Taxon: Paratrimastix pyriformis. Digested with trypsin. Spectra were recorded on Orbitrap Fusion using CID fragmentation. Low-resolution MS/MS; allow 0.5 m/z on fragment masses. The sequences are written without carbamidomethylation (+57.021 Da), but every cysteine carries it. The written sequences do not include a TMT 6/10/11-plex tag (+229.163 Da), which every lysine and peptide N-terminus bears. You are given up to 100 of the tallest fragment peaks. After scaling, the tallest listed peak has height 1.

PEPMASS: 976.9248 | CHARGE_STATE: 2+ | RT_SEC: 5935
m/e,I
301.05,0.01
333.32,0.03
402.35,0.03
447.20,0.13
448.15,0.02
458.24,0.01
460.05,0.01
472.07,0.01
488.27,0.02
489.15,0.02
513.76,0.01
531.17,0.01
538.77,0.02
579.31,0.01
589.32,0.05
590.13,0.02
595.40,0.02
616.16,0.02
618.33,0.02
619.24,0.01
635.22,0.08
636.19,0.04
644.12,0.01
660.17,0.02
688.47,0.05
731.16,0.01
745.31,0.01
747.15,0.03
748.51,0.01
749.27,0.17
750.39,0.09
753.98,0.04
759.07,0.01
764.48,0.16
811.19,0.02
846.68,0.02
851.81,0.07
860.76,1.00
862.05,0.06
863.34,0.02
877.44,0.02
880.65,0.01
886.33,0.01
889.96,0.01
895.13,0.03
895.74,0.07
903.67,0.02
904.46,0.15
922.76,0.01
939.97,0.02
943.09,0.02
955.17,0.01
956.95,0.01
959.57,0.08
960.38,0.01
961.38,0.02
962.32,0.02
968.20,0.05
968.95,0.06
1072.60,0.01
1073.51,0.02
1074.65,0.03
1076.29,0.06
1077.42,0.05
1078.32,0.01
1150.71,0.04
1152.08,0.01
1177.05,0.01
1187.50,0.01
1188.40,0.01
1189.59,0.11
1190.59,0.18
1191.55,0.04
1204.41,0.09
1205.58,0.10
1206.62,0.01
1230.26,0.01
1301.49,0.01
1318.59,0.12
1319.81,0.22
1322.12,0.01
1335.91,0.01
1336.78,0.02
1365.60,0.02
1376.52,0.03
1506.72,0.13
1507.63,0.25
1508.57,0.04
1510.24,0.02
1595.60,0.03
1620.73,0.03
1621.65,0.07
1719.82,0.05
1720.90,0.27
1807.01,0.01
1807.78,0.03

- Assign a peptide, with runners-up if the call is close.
  - EETCPDDIEGMNVSQ, 99%

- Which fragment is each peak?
  333.32 (y_3) | 447.20 (y_4) | 448.15 (y_4 iso1) | 589.32 (b_3) | 590.13 (b_3 iso1) | 618.33 (y_6-NH3) | 619.24 (y_6-NH3 iso1) | 635.22 (y_6) | 636.19 (y_6 iso1) | 747.15 (y_7-NH3) | 749.27 (b_4) | 750.39 (b_4 iso1) | 764.48 (y_7) | 877.44 (y_8) | 961.38 (b_6) | 1076.29 (b_7) | 1189.59 (b_8) | 1204.41 (y_11) | 1318.59 (b_9) | 1506.72 (b_11) | 1620.73 (b_12) | 1719.82 (b_13)

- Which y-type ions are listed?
  y3, y4, y6, y7, y8 and y11.